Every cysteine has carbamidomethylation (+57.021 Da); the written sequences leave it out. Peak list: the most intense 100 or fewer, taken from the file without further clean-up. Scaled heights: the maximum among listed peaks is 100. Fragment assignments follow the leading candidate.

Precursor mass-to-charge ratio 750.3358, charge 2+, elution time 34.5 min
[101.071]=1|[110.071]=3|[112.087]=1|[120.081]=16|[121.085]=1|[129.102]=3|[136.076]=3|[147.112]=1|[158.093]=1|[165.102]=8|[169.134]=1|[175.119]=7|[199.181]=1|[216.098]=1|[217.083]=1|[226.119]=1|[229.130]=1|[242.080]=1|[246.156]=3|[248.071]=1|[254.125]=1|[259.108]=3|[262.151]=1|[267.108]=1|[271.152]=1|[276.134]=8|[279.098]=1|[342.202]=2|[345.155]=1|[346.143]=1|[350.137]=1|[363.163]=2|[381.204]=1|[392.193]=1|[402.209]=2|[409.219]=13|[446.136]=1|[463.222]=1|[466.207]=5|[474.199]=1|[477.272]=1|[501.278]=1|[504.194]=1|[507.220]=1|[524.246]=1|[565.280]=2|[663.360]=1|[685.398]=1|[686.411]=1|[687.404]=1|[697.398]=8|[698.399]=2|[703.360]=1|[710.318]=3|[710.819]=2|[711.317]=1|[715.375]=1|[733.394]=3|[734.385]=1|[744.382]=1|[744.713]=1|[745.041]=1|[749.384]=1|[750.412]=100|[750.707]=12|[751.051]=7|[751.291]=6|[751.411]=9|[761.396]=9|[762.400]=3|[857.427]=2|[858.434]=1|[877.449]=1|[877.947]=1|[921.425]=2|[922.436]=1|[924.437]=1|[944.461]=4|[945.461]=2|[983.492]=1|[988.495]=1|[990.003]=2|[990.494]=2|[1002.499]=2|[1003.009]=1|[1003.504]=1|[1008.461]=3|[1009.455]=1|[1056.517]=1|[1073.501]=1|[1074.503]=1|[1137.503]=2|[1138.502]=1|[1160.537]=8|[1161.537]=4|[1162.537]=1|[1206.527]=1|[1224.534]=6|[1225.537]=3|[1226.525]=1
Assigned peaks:
175.119 y_1
262.151 y_2
466.207 y_4
565.280 y_5
761.396 y_7
381.204 y_7^2
921.425 y_8
1008.461 y_9
1137.503 y_10
1224.534 y_11
276.134 b_2
363.163 b_3
158.093 y_1-17
402.209 y_4-64
501.278 y_5-64
697.398 y_7-64
857.427 y_8-64
944.461 y_9-64
1073.501 y_10-64
1160.537 y_11-64
1206.527 y_11-18
259.108 b_2-17
345.155 b_3-18
346.143 b_3-17
474.199 b_4-18
101.071 immonium Q
112.087 immonium R-17
120.081 immonium F
121.085 immonium F isotope
698.399 y_7-64 isotope
762.400 y_7 isotope
858.434 y_8-64 isotope
922.436 y_8 isotope
945.461 y_9-64 isotope
1074.503 y_10-64 isotope
1138.502 y_10 isotope
1161.537 y_11-64 isotope
1162.537 y_11-64 2nd isotope
1225.537 y_11 isotope
Ranked matches:
1) FQSESCPVVGM(ox)SR [99%]
PTMs: oxidation on M11; Chemical formula: C61H98N18O22S2; Calculated monoisotopic mass: 1498.6544 Da; Precursor error: +1.7 ppm; Intensity explained: 35%; Bonds covered: 9 of 12; Source protein: Kinesin-like protein KIF1A (KIF1A, Q12756); Protein's organism: Homo sapiens

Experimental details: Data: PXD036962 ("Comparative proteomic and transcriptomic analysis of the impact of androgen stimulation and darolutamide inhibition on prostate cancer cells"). The specimen is from Homo sapiens. Androgen-sensitive VCaP prostate cancer cells were stimulated with the synthetic androgen R1881 and treated with the AR antagonist darolutamide, and profiled by label-free proteomics at two time points. The study compares protein responses with transcript responses to androgen stimulation and AR inhibition. Digestion protease: trypsin. Which instrument and fragmentation? Q Exactive Plus and HCD.